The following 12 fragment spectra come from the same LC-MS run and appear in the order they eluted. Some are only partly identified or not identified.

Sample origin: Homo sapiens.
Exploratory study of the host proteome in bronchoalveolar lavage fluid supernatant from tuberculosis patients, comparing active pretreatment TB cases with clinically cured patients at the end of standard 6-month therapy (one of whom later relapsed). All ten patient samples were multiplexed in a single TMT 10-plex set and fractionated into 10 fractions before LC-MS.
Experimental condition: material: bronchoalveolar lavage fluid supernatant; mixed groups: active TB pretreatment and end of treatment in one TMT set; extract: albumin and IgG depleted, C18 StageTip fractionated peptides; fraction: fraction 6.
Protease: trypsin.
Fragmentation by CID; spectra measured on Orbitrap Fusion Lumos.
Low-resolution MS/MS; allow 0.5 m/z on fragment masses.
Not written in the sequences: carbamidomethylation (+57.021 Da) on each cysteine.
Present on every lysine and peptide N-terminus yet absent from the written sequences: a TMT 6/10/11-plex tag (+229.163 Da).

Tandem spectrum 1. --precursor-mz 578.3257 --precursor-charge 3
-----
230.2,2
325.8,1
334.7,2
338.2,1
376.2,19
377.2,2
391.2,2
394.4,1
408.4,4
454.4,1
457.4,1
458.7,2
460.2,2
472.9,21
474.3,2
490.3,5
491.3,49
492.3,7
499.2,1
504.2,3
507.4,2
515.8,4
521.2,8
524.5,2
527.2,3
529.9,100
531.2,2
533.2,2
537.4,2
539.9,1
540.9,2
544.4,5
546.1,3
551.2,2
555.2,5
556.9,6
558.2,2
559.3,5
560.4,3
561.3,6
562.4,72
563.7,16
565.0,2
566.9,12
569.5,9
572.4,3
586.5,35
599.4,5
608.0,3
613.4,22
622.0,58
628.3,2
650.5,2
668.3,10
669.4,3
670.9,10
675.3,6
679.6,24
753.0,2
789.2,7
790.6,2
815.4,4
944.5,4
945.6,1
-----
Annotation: y1 +K (376.2) | y2 +N[+0.9840] (491.3) | y3 +A (562.4) | y7++ (533.2) | b3 +HST (555.2) | b4 +I (668.3) | b5 +F (815.4) | b5++ (408.4) | b6 +E (944.5) | b6++ (472.9) | b7++ +N (529.9) | b8++ +L (586.5) | b9++ +A (622.0) | b10++ +N[+0.9840] (679.6) | y3-H2O (544.4) | a3 (527.2) | y1 M+1 (377.2) | y2 M+1 (492.3) | b4 M+1 (669.4) | b6 M+1 (945.6)
Peptide: HSTIFENLAN[+0.9840]K (high, 99%)
Precursor neutral mass: 1731.955 Da

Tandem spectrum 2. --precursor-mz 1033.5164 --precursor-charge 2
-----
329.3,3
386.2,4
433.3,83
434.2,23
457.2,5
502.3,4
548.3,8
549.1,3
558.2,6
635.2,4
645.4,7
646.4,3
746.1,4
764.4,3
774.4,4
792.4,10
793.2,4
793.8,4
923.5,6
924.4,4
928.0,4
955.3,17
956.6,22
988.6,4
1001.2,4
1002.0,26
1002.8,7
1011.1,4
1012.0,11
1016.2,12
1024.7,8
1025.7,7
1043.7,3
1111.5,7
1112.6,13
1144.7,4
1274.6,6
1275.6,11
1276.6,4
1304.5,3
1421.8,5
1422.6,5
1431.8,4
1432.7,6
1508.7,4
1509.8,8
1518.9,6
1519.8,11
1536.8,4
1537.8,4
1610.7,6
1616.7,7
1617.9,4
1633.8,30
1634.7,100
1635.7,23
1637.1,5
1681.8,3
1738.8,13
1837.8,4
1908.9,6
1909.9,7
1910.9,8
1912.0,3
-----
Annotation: y2 +GK (433.3) | y3 +N[+0.9840] (548.3) | y6 +CQS (923.5) | y8 +ST (1111.5) | y9 +Y (1274.6) | y10 +F (1421.8) | y11 +S (1508.7) | b1 +V (329.3) | b2 +G (386.2) | b3 +A (457.2) | b5 +TS (645.4) | b6 +F (792.4) | b7 +Y (955.3) | b11 (1431.8) | b13 +SN[+0.9840] (1633.8) | b6-H2O (774.4) | b13-NH3 (1616.7) | a6 (764.4) | a10 (1275.6) | y2 M+1 (434.2) | y3 M+1 (549.1) | b5 M+1 (646.4) | y6 M+1 (924.4) | b13-NH3 M+1 (1617.9)
Peptide: VGATSFYSTCQSN[+0.9840]GK (high, 99%)
Precursor neutral mass: 2065.018 Da

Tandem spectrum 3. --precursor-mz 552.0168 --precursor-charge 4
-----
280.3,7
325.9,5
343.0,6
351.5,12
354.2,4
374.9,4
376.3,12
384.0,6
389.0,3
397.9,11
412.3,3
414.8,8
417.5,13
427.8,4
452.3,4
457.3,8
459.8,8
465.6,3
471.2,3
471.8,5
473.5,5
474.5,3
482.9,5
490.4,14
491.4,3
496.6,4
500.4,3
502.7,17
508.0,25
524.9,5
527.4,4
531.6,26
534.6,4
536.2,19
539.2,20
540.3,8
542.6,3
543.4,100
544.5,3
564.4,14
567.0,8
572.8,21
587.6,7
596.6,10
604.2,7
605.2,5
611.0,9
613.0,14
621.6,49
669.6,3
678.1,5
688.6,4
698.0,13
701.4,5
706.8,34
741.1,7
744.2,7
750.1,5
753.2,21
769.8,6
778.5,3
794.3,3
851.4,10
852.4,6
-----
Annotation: y1 +K (376.3) | y2 +N (490.4) | y3 +N (604.2) | y4 +P (701.4) | y4++ (351.5) | y6++ +CE[+23.9581] (508.0) | y7++ +L (564.4) | y8++ +N (621.6) | y10++ +GL (706.8) | y12++ +GS (778.5) | b5 (794.3) | b6 +G (851.4) | b9++ +LNL (596.6) | b11++ +CE[+23.9581] (753.2) | y2 M+1 (491.4) | b6 M+1 (852.4)
Peptide: LCM[+15.9949]GSGLNLCEPNNK plus an aluminium ion in place of three protons (+23.958 Da), site not determined (fairly high, 90%)
Precursor neutral mass: 2204.038 Da

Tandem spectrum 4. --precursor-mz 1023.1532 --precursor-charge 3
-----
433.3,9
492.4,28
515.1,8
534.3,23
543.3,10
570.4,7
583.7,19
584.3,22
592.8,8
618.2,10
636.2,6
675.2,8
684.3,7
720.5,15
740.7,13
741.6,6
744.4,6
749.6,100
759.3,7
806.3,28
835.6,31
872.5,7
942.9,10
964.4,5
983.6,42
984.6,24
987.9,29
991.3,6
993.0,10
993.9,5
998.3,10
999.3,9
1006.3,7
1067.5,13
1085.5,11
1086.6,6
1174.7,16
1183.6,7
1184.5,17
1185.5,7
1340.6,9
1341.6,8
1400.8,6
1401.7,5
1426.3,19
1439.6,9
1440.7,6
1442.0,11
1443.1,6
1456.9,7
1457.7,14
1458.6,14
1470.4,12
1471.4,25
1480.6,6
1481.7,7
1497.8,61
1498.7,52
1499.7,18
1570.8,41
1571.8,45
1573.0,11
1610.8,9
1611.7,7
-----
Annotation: y2 +GK (433.3) | y3 +H (570.4) | y4 +N (684.3) | y6 +PW[+15.9949] (983.6) | y6++ (492.4) | y10 (1400.8) | y11 +P (1497.8) | y11++ (749.6) | y12 +L (1610.8) | y12++ (806.3) | b4 (675.2) | b5 +C (835.6) | b6 +Y (998.3) | b7 +S (1085.5) | b7++ (543.3) | b8 +V (1184.5) | b11 +SSV (1457.7) | b12 +L (1570.8) | y11-NH3 (1480.6) | b7-H2O (1067.5) | b10-H2O (1340.6) | b11-H2O++ (720.5) | b15++ or y15++ (942.9) | y6 M+1 (984.6) | b7 M+1 (1086.6) | b8 M+1 (1185.5) | b10-H2O M+1 (1341.6) | y10 M+1 (1401.7) | b11 M+1 (1458.6) | y11-NH3 M+1 (1481.7) | y11 M+1 (1498.7) | b12 M+1 (1571.8) | y12 M+1 (1611.7)
Peptide: DLCGCYSVSSVLPGCAEPW[+15.9949]NHGK (low, 60%) / DLCGCYSVSSVLPGCAEP[+15.9949]WNHGK (very low, 15%)
The doubt is over which residue is modified.
Precursor neutral mass: 3066.438 Da

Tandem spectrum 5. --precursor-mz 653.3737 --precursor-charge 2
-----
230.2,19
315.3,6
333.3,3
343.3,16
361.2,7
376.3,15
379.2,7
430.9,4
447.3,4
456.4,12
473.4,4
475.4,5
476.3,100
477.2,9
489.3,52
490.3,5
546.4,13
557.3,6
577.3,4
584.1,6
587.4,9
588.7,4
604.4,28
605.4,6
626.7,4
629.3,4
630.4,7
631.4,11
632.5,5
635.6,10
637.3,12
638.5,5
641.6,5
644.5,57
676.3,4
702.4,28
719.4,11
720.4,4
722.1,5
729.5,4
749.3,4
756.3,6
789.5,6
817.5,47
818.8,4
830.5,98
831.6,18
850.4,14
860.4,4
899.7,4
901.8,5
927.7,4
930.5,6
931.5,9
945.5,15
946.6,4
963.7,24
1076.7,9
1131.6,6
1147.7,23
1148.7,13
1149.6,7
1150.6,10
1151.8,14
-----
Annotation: y6 (630.4) | y7 +V (729.5) | y8 +T (830.5) | y9 +N[+0.9840] (945.5) | y9++ (473.4) | b1 +M (361.2) | b2 +N[+0.9840] (476.3) | b3 +T (577.3) | b4 +V (676.3) | b5 +I (789.5) | b6 +A (860.4) | b7 +A (931.5) | b9 +LS (1131.6) | y9-H2O (927.7) | a1 (333.3) | p-H2O++ (644.5) | b2 M+1 (477.2) | y8 M+1 (831.6) | y9 M+1 (946.6)
Peptide: MN[+0.9840]TVIAALSR (high, 99%)
Precursor neutral mass: 1304.733 Da

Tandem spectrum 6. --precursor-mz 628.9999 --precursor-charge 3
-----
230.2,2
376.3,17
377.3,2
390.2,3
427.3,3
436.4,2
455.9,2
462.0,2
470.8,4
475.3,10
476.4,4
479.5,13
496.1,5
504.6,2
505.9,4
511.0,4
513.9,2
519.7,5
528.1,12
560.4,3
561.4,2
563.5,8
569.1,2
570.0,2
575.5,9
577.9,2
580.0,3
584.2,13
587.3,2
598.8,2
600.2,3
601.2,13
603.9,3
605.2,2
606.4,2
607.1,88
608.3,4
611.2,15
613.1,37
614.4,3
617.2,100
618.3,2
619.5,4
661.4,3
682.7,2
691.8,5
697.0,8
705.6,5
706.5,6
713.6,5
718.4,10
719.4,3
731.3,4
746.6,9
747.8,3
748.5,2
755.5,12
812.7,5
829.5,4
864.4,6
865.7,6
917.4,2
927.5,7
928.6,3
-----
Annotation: y1 +K (376.3) | y2 +V (475.3) | y3 +W (661.4) | y4 +G (718.4) | y6++ +SE[+23.9581] (479.5) | b1 +C (390.2) | b6 (927.5) | b8++ +SE[+23.9581] (584.2) | b9++ +G (613.1) | b11++ +WV (755.5) | b8-H2O++ (575.5) | b11-H2O++ (746.6) | y1 M+1 (377.3) | y2 M+1 (476.4) | y4 M+1 (719.4) | b6 M+1 (928.6)
Peptide: CPLLVDSEGWVK plus an aluminium ion in place of three protons (+23.958 Da), site not determined (fairly high, 90%)
Precursor neutral mass: 1883.978 Da

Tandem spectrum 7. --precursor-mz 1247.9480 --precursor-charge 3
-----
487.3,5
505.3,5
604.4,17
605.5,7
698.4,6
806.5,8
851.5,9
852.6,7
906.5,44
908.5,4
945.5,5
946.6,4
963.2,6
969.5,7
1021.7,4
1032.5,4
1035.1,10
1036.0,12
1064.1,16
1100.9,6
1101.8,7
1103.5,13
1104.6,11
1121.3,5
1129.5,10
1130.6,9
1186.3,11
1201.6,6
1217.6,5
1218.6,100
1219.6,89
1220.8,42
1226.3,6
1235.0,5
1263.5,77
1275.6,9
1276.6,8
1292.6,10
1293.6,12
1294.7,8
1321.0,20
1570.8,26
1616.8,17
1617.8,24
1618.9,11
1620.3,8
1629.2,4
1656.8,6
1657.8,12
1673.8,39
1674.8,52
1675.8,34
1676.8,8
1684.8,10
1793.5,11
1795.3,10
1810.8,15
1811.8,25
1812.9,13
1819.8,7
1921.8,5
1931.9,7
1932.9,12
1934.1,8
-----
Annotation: y2 +EK (505.3) | y3 +V (604.4) | y5 +SD (806.5) | y6 +Y (969.5) | y7 +C (1129.5) | y8 +Y (1292.6) | y11 +PN[+0.9840]L (1617.8) | y12 +G (1674.8) | y13 +H (1811.8) | y13++ (906.5) | y14++ +I (963.2) | y18++ (1186.3) | y20++ +GP (1263.5) | b5 (698.4) | b7 +SC (945.5) | b8 +S (1032.5) | b9 +A (1103.5) | b10 +N (1217.6) | y8-NH3 (1275.6) | y12-NH3 (1657.8) | y26-H2O++ (1570.8) | y3 M+1 (605.5) | b9 M+1 (1104.6) | y8-NH3 M+1 (1276.6) | y11 M+1 (1618.9) | y12 M+1 (1675.8) | y13 M+1 (1812.9)
Peptide: SLGPNSCSANGPGLYLIHGPN[+0.9840]LYCYSDVEK (very low, 35%)
Precursor neutral mass: 3740.822 Da

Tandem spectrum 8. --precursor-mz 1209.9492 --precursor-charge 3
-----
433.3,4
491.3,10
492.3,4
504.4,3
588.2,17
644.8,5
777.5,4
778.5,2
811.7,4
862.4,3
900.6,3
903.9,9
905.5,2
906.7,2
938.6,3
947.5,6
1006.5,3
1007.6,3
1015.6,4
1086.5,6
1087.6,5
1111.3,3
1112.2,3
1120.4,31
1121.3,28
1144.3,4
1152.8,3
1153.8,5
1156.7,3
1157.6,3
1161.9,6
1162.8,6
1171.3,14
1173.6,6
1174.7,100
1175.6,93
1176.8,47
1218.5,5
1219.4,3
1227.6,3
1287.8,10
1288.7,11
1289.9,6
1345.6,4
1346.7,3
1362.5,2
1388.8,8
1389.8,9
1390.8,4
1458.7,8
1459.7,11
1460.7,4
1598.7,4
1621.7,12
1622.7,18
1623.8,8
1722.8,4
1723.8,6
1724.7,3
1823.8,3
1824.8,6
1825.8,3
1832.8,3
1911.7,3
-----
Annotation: y2 +GK (433.3) | y3 +A (504.4) | y5 +CL (777.5) | y6 +Q (905.5) | y7 +T (1006.5) | y9 +PA (1174.7) | y10 +L (1287.8) | y11 +T (1388.8) | b2 +NF (491.3) | b6 (900.6) | b7 +D (1015.6) | b8 +A (1086.5) | b9 +S (1173.6) | b11 +GD (1345.6) | b12 +L (1458.7) | b13 +Y (1621.7) | b14 +T (1722.8) | b15 +T (1823.8) | b19++ (1120.4) | b20++ +T (1171.3) | b21++ +L (1227.6) | y9-NH3 (1157.6) | y9++ or b3 (588.2) | b15-H2O++ or b15-NH3++ (903.9) | b2 M+1 (492.3) | y5 M+1 (778.5) | y7 M+1 (1007.6) | b8 M+1 (1087.6) | y9 M+1 (1175.6) | b11 M+1 (1346.7)
Peptide: NFPPSQDASGDLYTTSSQ[+0.9840]LTLPATQCLAGK (very low, 35%) / NFPPSQDASGDLYTTSSQLTLPATQCLAGK as its M+1 isotope (very low, 5%) / N[+0.9840]FPPSQDASGDLYTTSSQLTLPATQCLAGK (very low, 5%)
Precursor neutral mass: 3626.826 Da

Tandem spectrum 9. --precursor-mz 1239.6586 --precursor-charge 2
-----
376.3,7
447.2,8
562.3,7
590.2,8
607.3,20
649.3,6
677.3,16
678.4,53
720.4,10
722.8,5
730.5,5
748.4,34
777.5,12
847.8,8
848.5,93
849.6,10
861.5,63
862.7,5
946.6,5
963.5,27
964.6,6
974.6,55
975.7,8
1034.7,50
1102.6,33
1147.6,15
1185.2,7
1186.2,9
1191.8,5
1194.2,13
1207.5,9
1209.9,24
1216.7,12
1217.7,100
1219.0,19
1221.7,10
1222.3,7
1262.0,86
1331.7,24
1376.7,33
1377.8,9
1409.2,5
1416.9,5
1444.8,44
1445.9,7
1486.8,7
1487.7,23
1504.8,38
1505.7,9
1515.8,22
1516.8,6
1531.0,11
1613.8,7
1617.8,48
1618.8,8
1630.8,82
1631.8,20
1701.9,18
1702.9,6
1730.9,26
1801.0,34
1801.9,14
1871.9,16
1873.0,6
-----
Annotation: y1 +K (376.3) | y2 +A (447.2) | y3 +C (607.3) | y4 +A (678.4) | y5 +V (777.5) | y6 +A (848.5) | y7 +D (963.5) | y8 +A (1034.7) | y9 +I (1147.6) | y11 +DN (1376.7) | y12 +Q (1504.8) | y13 +L (1617.8) | y14 +L (1730.9) | b3 +LSC (590.2) | b4 +S (677.3) | b5 +A (748.4) | b6 +L (861.5) | b7 +L (974.6) | b8 +Q (1102.6) | b9 +D (1217.7) | b10 +N (1331.7) | b11 +I (1444.8) | b12 +A (1515.8) | b13 +D (1630.8) | b14 +A (1701.9) | b15 +V (1801.0) | b16 +A (1871.9) | y12-H2O (1486.8) | y12-NH3 (1487.7) | b5-H2O (730.5) | b13-NH3 (1613.8) | a3 (562.3) | a4 (649.3) | a5 (720.4) | a7 (946.6) | a11 (1416.9) | y6 M+1 (849.6) | y7 M+1 (964.6) | b7 M+1 (975.7) | y11 M+1 (1377.8) | b11 M+1 (1445.9) | y12 M+1 (1505.7) | b12 M+1 (1516.8) | y13 M+1 (1618.8) | b13 M+1 (1631.8) | b14 M+1 (1702.9) | b16 M+1 (1873.0)
Peptide: LSCSALLQDNIADAVACAK (high, 99%)
Precursor neutral mass: 2477.303 Da

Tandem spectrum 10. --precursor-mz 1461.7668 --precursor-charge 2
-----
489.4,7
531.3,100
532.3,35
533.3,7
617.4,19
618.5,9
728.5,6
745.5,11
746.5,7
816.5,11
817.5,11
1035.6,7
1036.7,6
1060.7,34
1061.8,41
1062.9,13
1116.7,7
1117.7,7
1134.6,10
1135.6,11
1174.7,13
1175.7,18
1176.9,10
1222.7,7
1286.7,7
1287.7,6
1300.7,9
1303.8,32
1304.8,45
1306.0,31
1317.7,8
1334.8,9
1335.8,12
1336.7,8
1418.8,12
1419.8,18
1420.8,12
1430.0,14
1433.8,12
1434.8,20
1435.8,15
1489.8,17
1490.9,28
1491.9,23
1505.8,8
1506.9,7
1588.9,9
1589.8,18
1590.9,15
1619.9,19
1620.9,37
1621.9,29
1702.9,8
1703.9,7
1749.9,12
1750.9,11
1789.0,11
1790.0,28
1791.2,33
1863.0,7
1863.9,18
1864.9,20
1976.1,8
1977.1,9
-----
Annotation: y2 +LK (489.4) | y4 +GA (617.4) | y5 +Q (745.5) | y6 +A (816.5) | y8 +PF (1060.7) | y9 +N (1174.7) | y10 +E (1303.8) | y11 +D (1418.8) | y12 +A (1489.8) | y13 +V (1588.9) | y15 +SL (1789.0) | b3 +VSN[+0.9840] (531.3) | b7 (817.5) | b9 +MS (1035.6) | b10 +V (1134.6) | b12 +SL (1334.8) | b13 +V (1433.8) | b15 +AD (1619.9) | b17 +EN (1863.0) | y5-NH3 (728.5) | y10-NH3 (1286.7) | b10-H2O (1116.7) | b10-NH3 (1117.7) | b12-NH3 (1317.7) | b3 M+1 (532.3) | y4 M+1 (618.5) | y5 M+1 (746.5) | y10-NH3 M+1 (1287.7)
Peptide: VSN[+0.9840]GAGTMSVSLVADENPFAQGALK (fairly high, 90%)
Precursor neutral mass: 2921.519 Da

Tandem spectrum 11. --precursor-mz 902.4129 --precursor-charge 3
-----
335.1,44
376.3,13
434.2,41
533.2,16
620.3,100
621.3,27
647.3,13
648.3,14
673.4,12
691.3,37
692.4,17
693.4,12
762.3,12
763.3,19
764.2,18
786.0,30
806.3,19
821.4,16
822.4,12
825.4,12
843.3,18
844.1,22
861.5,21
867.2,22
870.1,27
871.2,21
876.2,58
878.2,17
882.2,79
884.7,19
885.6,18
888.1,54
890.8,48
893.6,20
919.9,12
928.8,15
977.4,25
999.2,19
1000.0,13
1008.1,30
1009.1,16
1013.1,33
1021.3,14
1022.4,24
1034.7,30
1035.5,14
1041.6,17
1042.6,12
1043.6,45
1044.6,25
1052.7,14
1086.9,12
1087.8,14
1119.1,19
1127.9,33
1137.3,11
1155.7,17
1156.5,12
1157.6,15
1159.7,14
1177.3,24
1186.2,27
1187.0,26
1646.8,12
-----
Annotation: none
Peptide: no peptide assigned
Precursor neutral mass: 2704.217 Da

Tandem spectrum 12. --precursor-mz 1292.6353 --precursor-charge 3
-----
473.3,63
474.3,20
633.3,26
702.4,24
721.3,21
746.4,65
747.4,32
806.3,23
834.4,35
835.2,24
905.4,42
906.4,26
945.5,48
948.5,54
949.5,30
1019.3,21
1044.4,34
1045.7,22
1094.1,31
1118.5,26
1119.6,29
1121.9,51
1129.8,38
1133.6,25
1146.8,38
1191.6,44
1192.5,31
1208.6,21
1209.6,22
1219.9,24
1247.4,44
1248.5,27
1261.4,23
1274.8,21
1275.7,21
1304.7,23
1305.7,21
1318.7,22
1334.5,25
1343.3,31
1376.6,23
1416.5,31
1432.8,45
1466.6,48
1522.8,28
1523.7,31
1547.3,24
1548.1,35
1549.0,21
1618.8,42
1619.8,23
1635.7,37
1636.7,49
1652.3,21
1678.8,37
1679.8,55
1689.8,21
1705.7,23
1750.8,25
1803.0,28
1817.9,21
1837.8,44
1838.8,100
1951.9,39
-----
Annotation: y6 (702.4) | y8 +NE (945.5) | y8++ (473.3) | y9 +V (1044.4) | y10 +F (1191.6) | y11 +L (1304.7) | y12 +Q (1432.8) | y13 +W (1618.8) | y14 +A (1689.8) | y15 +Q (1817.9) | b10 (1334.5) | b18++ (1094.1) | b19++ +A (1129.8) | b22++ +WQL (1343.3) | b23++ +F (1416.5) | b24++ +V (1466.6) | b25++ +N (1523.7) | b27++ +EE (1652.3) | b30++ +STI (1803.0) | y10 M+1 (1192.5) | y11 M+1 (1305.7) | y13 M+1 (1619.8)
Peptide: YLCGAH[+15.9949]SDGQLQEGSPIQAWQLFVNEESTIPR (very low, 30%) / YLCGAHSDGQLQEGSP[+15.9949]IQAWQLFVNEESTIPR (very low, 5%)
The doubt is over which residue is modified.
Precursor neutral mass: 3874.884 Da